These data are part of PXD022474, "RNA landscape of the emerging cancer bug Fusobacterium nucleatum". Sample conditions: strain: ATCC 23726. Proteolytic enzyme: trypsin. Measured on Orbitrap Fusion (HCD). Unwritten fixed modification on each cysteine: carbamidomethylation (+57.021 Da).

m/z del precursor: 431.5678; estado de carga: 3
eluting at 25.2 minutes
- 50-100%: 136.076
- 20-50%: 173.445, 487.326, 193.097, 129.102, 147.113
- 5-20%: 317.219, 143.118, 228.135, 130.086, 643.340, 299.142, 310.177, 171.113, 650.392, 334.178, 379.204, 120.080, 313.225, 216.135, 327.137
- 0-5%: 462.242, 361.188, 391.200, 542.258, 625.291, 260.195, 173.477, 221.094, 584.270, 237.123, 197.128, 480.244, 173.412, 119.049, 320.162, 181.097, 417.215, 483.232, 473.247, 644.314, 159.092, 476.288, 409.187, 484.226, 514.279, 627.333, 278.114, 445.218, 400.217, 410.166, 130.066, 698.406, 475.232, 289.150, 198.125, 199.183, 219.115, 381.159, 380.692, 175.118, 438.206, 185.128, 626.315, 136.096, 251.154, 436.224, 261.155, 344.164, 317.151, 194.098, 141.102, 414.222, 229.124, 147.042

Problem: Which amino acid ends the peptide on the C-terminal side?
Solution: Lysine, written K.

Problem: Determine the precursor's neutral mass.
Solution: Using (m/z − 1.00728) × 3, the mass is 1291.682 Da.

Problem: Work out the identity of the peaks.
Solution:
147.113 → y(1)
260.195 → y(2)
317.219 → y(3)
487.326 → y(5)
650.392 → y(6)
216.135 → b(2)
379.204 → b(3)
542.258 → b(4)
129.102 → y(1)-H2O
130.086 → y(1)-NH3
198.125 → b(2)-H2O
361.188 → b(3)-H2O
181.097 → b(3)-H2O²⁺
625.291 → b(5)-H2O
143.118 → GI-CO internal
171.113 → GI internal
193.097 → YG-CO internal
221.094 → YG internal
228.135 → GIG internal
299.142 → YY-CO internal
327.137 → YY internal
334.178 → YGI internal
391.200 → YGIG internal
136.076 → imm Y

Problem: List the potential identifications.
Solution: SKYYTYGIGIK, secure

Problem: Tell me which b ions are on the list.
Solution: b2, b3 and b4.